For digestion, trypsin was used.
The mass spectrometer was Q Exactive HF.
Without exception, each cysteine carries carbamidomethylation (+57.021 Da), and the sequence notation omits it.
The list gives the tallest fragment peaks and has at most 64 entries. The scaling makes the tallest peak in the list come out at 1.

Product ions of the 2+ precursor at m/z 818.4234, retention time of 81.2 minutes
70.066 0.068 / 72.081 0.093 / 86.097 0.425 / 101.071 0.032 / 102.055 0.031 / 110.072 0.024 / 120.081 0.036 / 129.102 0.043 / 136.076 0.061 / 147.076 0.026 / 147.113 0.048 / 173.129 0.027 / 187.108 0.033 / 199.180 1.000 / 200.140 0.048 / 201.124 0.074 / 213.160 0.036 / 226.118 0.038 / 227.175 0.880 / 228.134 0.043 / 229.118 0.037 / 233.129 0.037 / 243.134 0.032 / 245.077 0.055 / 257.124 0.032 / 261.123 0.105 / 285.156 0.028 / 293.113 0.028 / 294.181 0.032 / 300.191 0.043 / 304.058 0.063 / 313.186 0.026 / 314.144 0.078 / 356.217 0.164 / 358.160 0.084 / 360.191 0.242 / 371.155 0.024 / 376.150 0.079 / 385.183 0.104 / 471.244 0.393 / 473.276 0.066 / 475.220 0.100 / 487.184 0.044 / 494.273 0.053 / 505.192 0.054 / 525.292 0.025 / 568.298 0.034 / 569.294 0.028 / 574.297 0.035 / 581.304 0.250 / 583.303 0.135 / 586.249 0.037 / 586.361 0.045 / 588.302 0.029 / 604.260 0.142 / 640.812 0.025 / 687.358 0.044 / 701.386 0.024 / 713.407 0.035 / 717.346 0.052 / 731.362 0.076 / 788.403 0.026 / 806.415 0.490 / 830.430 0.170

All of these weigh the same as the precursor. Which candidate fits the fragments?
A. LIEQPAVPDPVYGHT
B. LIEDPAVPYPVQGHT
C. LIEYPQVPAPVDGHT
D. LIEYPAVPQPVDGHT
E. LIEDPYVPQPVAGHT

(E)
The b and y ion matches total 5 for A, 8 for B, 5 for C, 6 for D and 13 for E.

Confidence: 99%
Interpreted peaks: {"70.066": "immonium P", "72.081": "immonium V", "86.097": "immonium L/I", "101.071": "immonium Q", "102.055": "y1-18", "110.072": "immonium H", "136.076": "immonium Y", "199.180": "a2", "226.118": "internal PQ", "227.175": "b2", "228.134": "internal VAG", "233.129": "internal PY-28", "243.134": "internal IE", "245.077": "internal ED", "257.124": "y2", "261.123": "internal PY", "314.144": "y3", "356.217": "b3", "358.160": "internal IED", "360.191": "internal PYV", "376.150": "internal DPY", "385.183": "y4", "471.244": "b4", "475.220": "internal DPYV", "505.192": "internal EDPY", "568.298": "b5", "574.297": "y11-18^2", "581.304": "y6", "583.303": "y11^2", "640.812": "y12^2", "731.362": "b6", "788.403": "y8-18", "806.415": "y8", "830.430": "b7"}